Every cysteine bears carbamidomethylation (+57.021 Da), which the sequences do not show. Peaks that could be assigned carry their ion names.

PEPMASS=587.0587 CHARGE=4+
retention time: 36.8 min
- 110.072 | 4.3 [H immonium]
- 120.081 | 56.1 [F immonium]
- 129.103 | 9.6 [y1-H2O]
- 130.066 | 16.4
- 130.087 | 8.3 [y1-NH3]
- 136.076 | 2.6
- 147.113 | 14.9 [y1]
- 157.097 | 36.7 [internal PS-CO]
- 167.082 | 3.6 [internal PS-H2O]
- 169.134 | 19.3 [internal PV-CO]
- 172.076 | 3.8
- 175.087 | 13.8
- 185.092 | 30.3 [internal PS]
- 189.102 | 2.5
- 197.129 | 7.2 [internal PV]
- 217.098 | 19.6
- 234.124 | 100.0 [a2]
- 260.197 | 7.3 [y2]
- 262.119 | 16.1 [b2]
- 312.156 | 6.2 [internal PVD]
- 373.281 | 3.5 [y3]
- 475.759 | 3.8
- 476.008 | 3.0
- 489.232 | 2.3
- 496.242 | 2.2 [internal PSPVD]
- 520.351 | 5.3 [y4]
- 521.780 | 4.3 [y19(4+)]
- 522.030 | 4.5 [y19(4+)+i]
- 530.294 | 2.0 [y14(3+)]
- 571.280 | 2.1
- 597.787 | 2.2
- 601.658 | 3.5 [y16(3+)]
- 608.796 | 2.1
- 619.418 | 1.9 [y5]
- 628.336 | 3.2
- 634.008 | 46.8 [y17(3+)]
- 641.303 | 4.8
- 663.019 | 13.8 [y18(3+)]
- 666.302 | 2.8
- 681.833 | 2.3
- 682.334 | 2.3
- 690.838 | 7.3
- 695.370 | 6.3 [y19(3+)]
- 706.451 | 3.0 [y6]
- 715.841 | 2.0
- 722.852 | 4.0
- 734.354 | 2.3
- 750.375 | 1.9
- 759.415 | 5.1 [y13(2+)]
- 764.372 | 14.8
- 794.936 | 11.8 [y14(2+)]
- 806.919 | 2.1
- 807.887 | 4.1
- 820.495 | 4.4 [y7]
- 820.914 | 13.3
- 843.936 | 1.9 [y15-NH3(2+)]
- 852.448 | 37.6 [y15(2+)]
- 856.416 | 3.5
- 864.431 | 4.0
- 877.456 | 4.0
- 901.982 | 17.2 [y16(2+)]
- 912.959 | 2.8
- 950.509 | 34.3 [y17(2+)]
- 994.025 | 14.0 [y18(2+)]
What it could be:
1. NFPSPVDAAFRQ[+0.9840]GHNSVFLIK, 0.95
2. NFPSPVDAAFRQGHN[+0.9840]SVFLIK, 0.05
Modified residues: deamidation on Q12
Chemical formula: C108H161N29O30
Calculated mass: 2344.1964 Da
Precursor error: +4.0 ppm
Matched intensity: 78%
Bonds covered: 14 of 20
Protein: Hemopexin (HPX, P02790)
Position in protein: 92-112
Order taken from the database: N1-F2, A9-H14

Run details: Species of origin: Homo sapiens. Recorded for this sample: material: blood plasma; clinical group: obesity; extract: undepleted plasma digest. The proteins underwent trypsin digestion. Peptide fragmentation: HCD.